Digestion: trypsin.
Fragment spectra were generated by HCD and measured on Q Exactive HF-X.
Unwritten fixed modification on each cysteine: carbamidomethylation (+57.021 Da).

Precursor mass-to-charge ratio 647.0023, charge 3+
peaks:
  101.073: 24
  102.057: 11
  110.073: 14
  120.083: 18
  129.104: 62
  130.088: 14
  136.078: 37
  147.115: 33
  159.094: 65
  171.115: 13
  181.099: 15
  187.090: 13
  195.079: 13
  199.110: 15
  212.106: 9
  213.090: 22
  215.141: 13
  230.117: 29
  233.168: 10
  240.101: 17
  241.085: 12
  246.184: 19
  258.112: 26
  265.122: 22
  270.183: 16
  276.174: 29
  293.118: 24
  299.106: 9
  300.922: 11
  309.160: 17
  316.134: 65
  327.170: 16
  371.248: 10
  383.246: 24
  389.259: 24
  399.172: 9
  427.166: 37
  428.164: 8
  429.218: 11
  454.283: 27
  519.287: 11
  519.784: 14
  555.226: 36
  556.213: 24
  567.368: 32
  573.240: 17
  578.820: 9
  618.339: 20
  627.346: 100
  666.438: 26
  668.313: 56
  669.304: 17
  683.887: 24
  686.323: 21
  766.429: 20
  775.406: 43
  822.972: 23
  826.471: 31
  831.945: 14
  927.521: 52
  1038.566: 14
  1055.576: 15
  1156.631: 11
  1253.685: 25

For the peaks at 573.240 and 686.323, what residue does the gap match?
Gap 113.083: leucine or isoleucine (L/I), residue mass 113.084.

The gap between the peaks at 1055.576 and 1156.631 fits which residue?
With a residue mass of 101.048, threonine (T) matches the gap of 101.055.

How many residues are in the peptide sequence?
Length: 16 residues.

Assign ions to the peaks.
147.12 -> y1 +K, 246.18 -> y2 +V, 383.25 -> y3 +H, 454.28 -> y4 +A, 567.37 -> y5 +L, 666.44 -> y6 +V, 826.47 -> y7 +C, 927.52 -> y8 +T, 1055.58 -> y9 +Q, 1156.63 -> y10 +T, 578.82 -> y10^2, 1253.69 -> y11 +P, 627.35 -> y11^2, 683.89 -> y12^2 +I, 258.11 -> b2 +QE, 573.24 -> b4 +WE, 686.32 -> b5 +I, 129.10 -> y1-H2O, 130.09 -> y1-NH3, 519.29 -> y9-H2O^2, 519.78 -> y9-NH3^2, 618.34 -> y11-H2O^2, 240.10 -> b2-H2O, 241.09 -> b2-NH3, 427.17 -> b3-NH3, 555.23 -> b4-H2O, 556.21 -> b4-NH3, 668.31 -> b5-H2O, 101.07 -> a1, 230.12 -> a2, 171.12 -> PT-CO internal, 181.10 -> PT-H2O internal, 199.11 -> PT internal, 309.16 -> PTQ-H2O internal, 316.13 -> EW internal, 327.17 -> PTQ internal, 429.22 -> WEI internal, 102.06 -> immonium E, 110.07 -> immonium H, 159.09 -> immonium W

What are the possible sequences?
QEWEIPTQTCVLAHVK
Assignment confidence: very high

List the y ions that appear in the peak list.
y1, y2, y3, y4, y5, y6, y7, y8, y9, y10, y11 and y12.